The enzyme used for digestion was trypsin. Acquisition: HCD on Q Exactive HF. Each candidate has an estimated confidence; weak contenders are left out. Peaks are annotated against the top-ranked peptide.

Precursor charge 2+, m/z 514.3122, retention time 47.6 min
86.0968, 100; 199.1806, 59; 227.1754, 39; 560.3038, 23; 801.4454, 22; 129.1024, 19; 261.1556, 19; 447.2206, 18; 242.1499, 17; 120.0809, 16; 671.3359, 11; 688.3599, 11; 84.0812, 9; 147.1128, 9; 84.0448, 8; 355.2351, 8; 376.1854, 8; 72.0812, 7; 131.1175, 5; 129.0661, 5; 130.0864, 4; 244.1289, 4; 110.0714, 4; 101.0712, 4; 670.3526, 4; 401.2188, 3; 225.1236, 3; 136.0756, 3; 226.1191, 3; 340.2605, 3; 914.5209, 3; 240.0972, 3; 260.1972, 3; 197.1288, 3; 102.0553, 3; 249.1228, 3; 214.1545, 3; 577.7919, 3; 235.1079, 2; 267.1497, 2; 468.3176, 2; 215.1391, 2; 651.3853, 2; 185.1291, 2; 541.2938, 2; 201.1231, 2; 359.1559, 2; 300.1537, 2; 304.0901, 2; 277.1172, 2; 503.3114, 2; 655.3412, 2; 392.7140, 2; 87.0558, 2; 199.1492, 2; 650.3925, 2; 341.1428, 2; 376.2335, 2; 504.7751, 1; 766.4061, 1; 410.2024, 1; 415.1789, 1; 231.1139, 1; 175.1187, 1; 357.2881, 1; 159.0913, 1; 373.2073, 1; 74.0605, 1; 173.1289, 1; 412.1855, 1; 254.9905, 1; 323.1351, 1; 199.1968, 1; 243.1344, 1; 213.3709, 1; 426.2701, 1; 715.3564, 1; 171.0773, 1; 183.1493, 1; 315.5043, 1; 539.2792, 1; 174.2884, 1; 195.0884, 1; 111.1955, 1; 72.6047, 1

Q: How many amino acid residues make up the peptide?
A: Peptide length = 9 residues.

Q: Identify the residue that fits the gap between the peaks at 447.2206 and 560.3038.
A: Spacing 113.0832 -> leucine or isoleucine (L/I), residue mass 113.0841.

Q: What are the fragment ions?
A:
ion	m/z
y1	147.1128
y2	261.1556
y3	376.1854
y4	447.2206
y5	560.3038
y6	688.3599
y7	801.4454
b2	227.1754
b3	340.2605
b4	468.3176
y1-18	129.1024
y1-17	130.0864
y2-17	244.1289
y3-17	359.1559
y6-18	670.3526
y6-17	671.3359
y7-17^2	392.7140
a2	199.1806
int(IA)	185.1291
int(LQ-28)	214.1545
int(LQ)	242.1499
int(IAD)	300.1537
int(LLQ)	355.2351
int(LQIA)	426.2701
imm Q-17	84.0448
imm K-17	84.0812
imm L/I	86.0968
imm N	87.0558
imm Q	101.0712

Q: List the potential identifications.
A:
1. LLLQIADNK | 99%

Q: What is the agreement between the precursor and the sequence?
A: Taking 514.3109 as the calculated m/z, the error equals +2.4 ppm.

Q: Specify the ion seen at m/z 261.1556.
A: m/z 261.1556 is labelled y2, which refers to the last 2 residues (NK), charge 1+.

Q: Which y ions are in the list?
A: y1, y2, y3, y4, y5, y6 and y7.